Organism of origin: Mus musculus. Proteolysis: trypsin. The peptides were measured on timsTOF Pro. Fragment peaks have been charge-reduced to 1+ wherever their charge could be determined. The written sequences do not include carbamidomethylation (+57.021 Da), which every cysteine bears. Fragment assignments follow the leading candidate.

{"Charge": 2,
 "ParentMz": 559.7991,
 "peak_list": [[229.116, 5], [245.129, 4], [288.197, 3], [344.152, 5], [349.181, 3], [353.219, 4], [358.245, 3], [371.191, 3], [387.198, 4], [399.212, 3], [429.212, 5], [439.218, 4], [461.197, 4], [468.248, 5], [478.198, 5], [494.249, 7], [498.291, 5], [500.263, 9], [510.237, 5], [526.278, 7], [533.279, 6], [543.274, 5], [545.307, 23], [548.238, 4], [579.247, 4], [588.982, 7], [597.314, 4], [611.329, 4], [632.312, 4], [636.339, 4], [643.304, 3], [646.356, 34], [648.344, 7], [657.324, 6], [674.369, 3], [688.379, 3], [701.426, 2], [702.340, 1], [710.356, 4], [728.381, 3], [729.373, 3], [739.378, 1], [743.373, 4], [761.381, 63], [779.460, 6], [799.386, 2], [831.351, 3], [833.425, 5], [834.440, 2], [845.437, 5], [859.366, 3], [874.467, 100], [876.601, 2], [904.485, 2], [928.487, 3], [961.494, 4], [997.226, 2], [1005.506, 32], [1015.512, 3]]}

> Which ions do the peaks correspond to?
{"545.31": "y5", "646.36": "y6 +T", "761.38": "y7 +D", "874.47": "y8 +L", "1005.51": "y9 +M", "245.13": "b2 +IM", "743.37": "y7-H2O", "494.25": "y9-H2O 2+", "229.12": "int(LD)", "429.21": "int(TPVM)"}

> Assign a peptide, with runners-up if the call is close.
1. IMLDTPVMAK [99%]

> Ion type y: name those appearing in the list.
y5, y6, y7, y8 and y9.

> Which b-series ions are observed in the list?
b2.

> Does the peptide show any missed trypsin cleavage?
None were missed.

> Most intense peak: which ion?
Identity of m/z 874.467: y8 - the last 8 residues (LDTPVMAK), charge 1+.